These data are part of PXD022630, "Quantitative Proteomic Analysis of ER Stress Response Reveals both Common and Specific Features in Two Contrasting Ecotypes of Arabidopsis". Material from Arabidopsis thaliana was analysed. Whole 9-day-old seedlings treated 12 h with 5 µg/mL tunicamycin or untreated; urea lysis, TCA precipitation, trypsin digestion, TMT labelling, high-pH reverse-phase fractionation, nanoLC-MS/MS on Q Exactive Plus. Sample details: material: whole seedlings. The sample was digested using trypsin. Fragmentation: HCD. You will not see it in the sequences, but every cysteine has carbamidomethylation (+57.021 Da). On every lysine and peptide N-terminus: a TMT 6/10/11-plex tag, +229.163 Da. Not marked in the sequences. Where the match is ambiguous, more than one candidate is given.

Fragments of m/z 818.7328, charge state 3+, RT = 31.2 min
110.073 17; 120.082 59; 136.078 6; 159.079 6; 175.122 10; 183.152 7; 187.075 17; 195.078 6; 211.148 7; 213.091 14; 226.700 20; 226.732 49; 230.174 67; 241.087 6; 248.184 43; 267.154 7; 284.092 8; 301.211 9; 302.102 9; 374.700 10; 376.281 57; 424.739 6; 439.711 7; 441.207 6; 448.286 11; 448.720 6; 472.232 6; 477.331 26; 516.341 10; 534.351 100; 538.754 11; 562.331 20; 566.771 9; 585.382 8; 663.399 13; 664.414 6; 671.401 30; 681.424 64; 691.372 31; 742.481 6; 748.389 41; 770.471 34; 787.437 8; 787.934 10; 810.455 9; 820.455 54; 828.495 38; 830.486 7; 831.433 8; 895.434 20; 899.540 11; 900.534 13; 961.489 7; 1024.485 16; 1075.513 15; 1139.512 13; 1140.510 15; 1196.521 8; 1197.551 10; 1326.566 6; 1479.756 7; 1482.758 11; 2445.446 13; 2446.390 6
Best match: AFNEGM[Oxidation]EDGEETAFFGTK
Chance of being right: 99%
Close rivals: n/a
Mods: oxidation on M6; Elemental formula: C102[13C]8H162N22[15N]2O37S; Share of listed intensity explained: 58%; Cleavages seen: 15 of 17; Measured neutral mass: 2453.177 Da
Annotation:
110.073 17 ?; 120.082 59 imm F; 136.078 6 ?; 159.079 6 internal GT; 175.122 10 ?; 183.152 7 ?; 187.075 17 internal EG; 195.078 6 ?; 211.148 7 ?; 213.091 14 ?; 226.700 20 ?; 226.732 49 ?; 230.174 67 whole tag; 241.087 6 ?; 248.184 43 ?; 267.154 7 ?; 284.092 8 internal EDG-H2O; 301.211 9 b1; 302.102 9 internal EDG; 374.700 10 ?; 376.281 57 y1; 424.739 6 ?; 439.711 7 ?; 441.207 6 ?; 448.286 11 b2; 448.720 6 ?; 472.232 6 ?; 477.331 26 y2; 516.341 10 y3-H2O; 534.351 100 y3; 538.754 11 ?; 562.331 20 b3; 566.771 9 ?; 585.382 8 ?; 663.399 13 y4-H2O; 664.414 6 ?; 671.401 30 ?; 681.424 64 y4; 691.372 31 b4; 742.481 6 ?; 748.389 41 b5; 770.471 34 ?; 787.437 8 ?; 787.934 10 ?; 810.455 9 ?; 820.455 54 ?; 828.495 38 y5; 830.486 7 ?; 831.433 8 b6-CH4SO; 895.434 20 b6; 899.540 11 y6; 900.534 13 ?; 961.489 7 ?; 1024.485 16 b7; 1075.513 15 b8-CH4SO; 1139.512 13 b8; 1140.510 15 b8 13C; 1196.521 8 b9; 1197.551 10 ?; 1326.566 6 ?; 1479.756 7 ?; 1482.758 11 ?; 2445.446 13 ?; 2446.390 6 ?